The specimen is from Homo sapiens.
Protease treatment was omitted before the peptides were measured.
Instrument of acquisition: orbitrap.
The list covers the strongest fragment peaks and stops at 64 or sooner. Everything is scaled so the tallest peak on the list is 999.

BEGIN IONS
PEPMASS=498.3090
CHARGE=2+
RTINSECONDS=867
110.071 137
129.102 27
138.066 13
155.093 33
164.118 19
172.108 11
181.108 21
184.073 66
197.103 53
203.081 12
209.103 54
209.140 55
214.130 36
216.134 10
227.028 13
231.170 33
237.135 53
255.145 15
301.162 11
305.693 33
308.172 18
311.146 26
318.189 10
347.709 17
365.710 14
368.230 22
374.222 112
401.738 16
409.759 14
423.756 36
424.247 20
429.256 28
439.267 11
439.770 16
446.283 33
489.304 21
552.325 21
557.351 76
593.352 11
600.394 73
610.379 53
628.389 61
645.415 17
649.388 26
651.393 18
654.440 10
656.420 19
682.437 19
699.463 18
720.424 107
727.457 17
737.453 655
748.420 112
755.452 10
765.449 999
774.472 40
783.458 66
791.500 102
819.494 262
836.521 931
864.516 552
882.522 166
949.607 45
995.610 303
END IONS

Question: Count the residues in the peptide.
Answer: A total of 9 residues.

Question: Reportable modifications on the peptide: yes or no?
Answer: Modifications to report: none.

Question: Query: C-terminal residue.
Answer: L/I (leucine or isoleucine).

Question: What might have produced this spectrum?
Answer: GRSKKAHVL (0.99)

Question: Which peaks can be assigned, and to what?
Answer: 231.17 (y2); 368.23 (y3); 439.27 (y4); 214.13 (b2); 301.16 (b3); 429.26 (b4); 557.35 (b5); 628.39 (b6); 765.45 (b7); 864.52 (b8); 197.10 (b2-17); 610.38 (b6-18); 305.69 (b6-18^2); 748.42 (b7-17); 374.22 (b7-18^2); 423.76 (b8-18^2); 424.25 (b8-17^2); 600.39 (a6); 737.45 (a7); 836.52 (a8); 489.30 (p-18^2); 995.61 (p); 181.11 (internal-AH-28); 209.10 (internal-AH); 209.14 (internal-HV-28); 216.13 (internal-SK); 237.14 (internal-HV); 308.17 (internal-AHV); 110.07 (imm H)

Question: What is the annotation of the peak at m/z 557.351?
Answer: m/z 557.351, ion b5, the first 5 residues (GRSKK), charge 1+.